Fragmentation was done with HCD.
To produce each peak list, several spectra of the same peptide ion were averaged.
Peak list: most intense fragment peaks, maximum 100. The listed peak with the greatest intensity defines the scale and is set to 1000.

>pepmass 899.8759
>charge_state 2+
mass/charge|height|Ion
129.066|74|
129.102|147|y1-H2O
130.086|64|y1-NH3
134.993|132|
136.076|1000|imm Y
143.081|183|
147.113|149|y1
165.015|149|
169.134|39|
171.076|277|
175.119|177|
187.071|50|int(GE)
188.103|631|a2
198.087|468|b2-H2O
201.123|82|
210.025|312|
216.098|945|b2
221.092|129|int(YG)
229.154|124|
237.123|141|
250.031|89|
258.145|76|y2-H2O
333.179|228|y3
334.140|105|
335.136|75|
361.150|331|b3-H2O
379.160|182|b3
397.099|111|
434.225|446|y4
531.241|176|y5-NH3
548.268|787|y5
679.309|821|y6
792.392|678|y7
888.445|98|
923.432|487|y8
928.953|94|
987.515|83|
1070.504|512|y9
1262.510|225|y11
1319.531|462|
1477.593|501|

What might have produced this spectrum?
NTYGTGC[+31.9898]FMLMNTGEK (98%)

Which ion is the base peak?
m/z 136.076 is due to imm Y, that is, the immonium ion of tyrosine.